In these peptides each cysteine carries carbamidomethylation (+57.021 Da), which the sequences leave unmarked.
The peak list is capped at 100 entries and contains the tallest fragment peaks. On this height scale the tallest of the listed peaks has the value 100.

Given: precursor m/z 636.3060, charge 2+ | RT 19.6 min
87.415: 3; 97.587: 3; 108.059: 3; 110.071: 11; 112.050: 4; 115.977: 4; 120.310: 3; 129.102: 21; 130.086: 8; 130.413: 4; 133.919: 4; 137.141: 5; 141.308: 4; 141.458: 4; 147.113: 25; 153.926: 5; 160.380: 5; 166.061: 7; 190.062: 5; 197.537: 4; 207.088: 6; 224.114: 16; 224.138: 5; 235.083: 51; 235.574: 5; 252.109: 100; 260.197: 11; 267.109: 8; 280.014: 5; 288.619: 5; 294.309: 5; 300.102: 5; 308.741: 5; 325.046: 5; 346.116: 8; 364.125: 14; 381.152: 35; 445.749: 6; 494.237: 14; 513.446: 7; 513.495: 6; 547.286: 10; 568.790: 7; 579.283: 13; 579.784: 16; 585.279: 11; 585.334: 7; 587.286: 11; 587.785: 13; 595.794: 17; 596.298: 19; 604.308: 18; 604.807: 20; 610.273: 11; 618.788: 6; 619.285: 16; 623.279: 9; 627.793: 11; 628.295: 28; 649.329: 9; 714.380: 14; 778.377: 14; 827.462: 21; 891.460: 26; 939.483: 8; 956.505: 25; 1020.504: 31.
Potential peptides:
* NHEIEM[+15.9949]NQLK, probability 99%
Modified residues: oxidation on M6
Error: -0.1 ppm
Matched intensity: 66%
Bond coverage: 7 of 9
Measured neutral mass: 1270.597 Da
Residues the ladder does not order: M6-Q8
Explained peaks:
110.071	H immonium
129.102	y1-H2O
130.086	y1-NH3
147.113	y1
224.114	a2
235.083	b2-NH3
252.109	b2
260.197	y2
267.109	int(HE)
364.125	b3-NH3
381.152	b3
494.237	b4
547.286	y9-CH4SO^2
579.283	y9^2
579.784	y9^2+i
585.334	y5-CH4SO
604.308	prec-CH4SO^2
604.807	prec-CH4SO^2+i
623.279	b5
627.793	prec-NH3^2
649.329	y5
714.380	y6-CH4SO
778.377	y6
827.462	y7-CH4SO
891.460	y7
956.505	y8-CH4SO
1020.504	y8

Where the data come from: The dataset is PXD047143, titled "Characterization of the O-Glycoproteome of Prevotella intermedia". Biological source: Prevotella intermedia ATCC 25611 = DSM 20706. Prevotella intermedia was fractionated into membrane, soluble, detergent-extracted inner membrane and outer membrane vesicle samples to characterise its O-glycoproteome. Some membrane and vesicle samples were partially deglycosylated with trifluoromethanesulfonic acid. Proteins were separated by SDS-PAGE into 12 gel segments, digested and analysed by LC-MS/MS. Sample conditions: strain: ATCC 25611. Digestion of the proteins employed trypsin. Instrument: Orbitrap Fusion Lumos.